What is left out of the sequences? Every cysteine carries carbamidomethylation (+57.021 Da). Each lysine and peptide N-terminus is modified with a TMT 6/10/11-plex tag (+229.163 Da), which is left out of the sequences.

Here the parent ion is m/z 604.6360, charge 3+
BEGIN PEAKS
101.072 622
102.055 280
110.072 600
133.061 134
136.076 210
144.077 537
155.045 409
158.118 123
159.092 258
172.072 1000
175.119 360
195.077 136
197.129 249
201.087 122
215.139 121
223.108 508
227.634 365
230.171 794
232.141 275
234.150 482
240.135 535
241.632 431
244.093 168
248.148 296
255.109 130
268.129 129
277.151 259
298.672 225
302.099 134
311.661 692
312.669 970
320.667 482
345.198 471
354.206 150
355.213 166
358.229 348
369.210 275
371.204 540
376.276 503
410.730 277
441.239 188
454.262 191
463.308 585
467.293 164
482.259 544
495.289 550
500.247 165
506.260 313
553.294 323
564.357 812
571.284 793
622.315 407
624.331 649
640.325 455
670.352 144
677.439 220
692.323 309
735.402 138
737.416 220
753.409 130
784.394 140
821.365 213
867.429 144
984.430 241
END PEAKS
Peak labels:
- 101.072: imm Q
- 102.055: imm E
- 110.072: imm H
- 175.119: y1
- 230.171: tag ion
- 241.632: b2++
- 255.109: y2-NH3
- 277.151: b3++
- 311.661: b4-H2O++
- 320.667: b4++
- 345.198: b1
- 371.204: y3
- 441.239: b6++
- 454.262: a2
- 482.259: b2
- 500.247: y4
- 553.294: b3
- 571.284: y5
- 622.315: b4-H2O
- 640.325: b4
- 670.352: y6
- 735.402: b5-H2O
- 753.409: b5
- 784.394: y7
- 867.429: y8-CH4SO
First choice: DHASIQM(ox)NVAEVD(-h2o)R
Est. probability: 0.90
PTMs: oxidation on M7 and dehydration on D13 | Elemental formula: C72[13C]4H123N22[15N]O26S | Precursor mass error: +1.5 ppm | Share of listed intensity explained: 41% | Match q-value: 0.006 | Observed mass: 1810.886 Da

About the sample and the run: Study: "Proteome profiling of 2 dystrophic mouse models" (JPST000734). The sample is from Mus musculus. Sample details: strain: C57BL/6 background; material: tibialis anterior muscle; health: mixed: healthy and Duchenne muscular dystrophy models; time: 16 weeks of age; multiplexed genotypes: wild type, mdx, mdx52 (3 mice each); fraction: IEF fraction 50. Proteins were proteolysed with trypsin. The instrument was Q Exactive, and the fragmentation method was HCD.